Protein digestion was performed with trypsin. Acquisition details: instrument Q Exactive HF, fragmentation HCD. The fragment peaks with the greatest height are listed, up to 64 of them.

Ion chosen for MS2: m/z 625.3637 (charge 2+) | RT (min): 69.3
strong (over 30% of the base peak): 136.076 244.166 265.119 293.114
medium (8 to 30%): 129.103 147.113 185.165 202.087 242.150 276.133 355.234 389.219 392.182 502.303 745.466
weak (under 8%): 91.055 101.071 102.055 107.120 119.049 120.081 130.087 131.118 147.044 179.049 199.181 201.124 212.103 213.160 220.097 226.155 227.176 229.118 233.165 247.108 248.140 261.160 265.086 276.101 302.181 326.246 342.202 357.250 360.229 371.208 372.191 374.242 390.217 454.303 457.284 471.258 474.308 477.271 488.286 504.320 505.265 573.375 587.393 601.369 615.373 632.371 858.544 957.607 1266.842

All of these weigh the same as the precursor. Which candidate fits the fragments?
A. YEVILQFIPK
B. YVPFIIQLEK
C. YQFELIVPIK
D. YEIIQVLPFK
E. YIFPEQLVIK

Best fit: A

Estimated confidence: confident, 99%
Assigned peaks: y1 = 147.11; y2 = 244.17; y3 = 357.25; y4 = 504.32; y5 = 632.37; y6 = 745.47; y7 = 858.54; y8 = 957.61; b2 = 293.11; b3 = 392.18; b4 = 505.27; y1-H2O = 129.10; y1-NH3 = 130.09; y2-H2O = 226.16; a2 = 265.12; a4 = 477.27; internal VI-CO = 185.17; internal IL-CO = 199.18; internal EV-CO = 201.12; internal VI = 213.16; internal IL = 227.18; internal EV = 229.12; internal FI-CO = 233.17; internal LQ = 242.15; internal QF-CO = 248.14; internal FI = 261.16; internal QF = 276.13; internal VIL = 326.25; internal EVI = 342.20; internal ILQ = 355.23; internal LQF = 389.22; internal VILQ = 454.30; internal ILQF = 502.30; imm(Q) = 101.07; imm(E) = 102.06; imm(F) = 120.08; imm(Y) = 136.08